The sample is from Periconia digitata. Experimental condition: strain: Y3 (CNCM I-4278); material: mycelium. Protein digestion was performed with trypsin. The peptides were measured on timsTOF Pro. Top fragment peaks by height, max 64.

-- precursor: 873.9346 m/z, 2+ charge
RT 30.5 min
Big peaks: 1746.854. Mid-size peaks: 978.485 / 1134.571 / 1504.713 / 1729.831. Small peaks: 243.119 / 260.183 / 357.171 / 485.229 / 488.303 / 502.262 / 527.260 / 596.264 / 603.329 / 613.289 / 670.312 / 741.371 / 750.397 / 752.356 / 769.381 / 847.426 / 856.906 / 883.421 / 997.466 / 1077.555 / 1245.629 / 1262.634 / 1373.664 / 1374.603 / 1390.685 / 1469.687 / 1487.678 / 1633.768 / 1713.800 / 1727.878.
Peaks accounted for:
488.303,y(4)
603.329,y(5) +D
750.397,y(6) +F
978.485,y(8) +NN
1077.555,y(9) +V
1134.571,y(10) +G
1262.634,y(11) +Q
1390.685,y(12) +Q
1504.713,y(13) +N
1633.768,y(14) +E
357.171,b(3) +IEN
485.229,b(4) +Q
613.289,b(5) +Q
670.312,b(6) +G
769.381,b(7) +V
883.421,b(8) +N
997.466,b(9) +N
1374.603,b(12) +FDD
1487.678,b(13) +I
847.426,y(7)-17
1373.664,y(12)-17
596.264,b(5)-17
752.356,b(7)-17
1746.854,parent
Proposed sequence: IENQQGVNNFDDILK [0.99]
Mods: none | Chemical formula: C75H119N21O27 | Explained intensity: 81% | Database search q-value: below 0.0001 | Organism: Periconia digitata | Order not fixed by the main ion series: L14-K15